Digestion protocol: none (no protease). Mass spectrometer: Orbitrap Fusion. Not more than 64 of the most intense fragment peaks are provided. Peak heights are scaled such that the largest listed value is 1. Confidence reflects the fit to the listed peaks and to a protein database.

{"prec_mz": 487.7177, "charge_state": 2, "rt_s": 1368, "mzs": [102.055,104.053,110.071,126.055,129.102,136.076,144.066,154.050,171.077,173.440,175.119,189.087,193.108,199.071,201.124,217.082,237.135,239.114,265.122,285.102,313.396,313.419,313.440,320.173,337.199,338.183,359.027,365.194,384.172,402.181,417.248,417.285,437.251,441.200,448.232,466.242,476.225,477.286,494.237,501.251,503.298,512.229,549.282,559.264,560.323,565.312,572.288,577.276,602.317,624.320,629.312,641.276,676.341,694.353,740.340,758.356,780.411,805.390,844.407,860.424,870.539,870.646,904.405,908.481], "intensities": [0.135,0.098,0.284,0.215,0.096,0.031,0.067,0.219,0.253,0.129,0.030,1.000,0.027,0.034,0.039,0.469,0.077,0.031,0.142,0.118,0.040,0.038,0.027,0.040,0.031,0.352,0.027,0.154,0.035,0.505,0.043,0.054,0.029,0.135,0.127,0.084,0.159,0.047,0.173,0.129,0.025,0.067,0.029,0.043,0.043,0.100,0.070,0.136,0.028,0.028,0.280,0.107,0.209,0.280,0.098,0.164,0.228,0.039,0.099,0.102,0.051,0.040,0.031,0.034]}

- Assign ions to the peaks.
  y2 at 265.12, y3 at 402.18, y4 at 501.25, y5 at 572.29, y6 at 629.31, y7 at 758.36, b2 at 217.08, y2-CH4SO at 201.12, y3-CH4SO at 338.18, y3-H2O at 384.17, y4-CH4SO at 437.25, y6-CH4SO at 565.31, y7-CH4SO at 694.35, y7-H2O at 740.34, b2-H2O at 199.07, a2 at 189.09, VH internal at 237.14, HM[+15.9949] internal at 285.10, GAVH internal at 365.19, immonium E at 102.06, immonium M at 104.05, immonium H at 110.07

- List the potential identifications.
  SEEGAVHM[+15.9949]V
Probability: 0.99

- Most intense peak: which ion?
  m/z 189.087, ion a2, the first 2 residues (SE), charge 1+, minus CO.

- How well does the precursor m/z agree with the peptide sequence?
  Against the calculated m/z of 487.7160, the error is +3.4 ppm.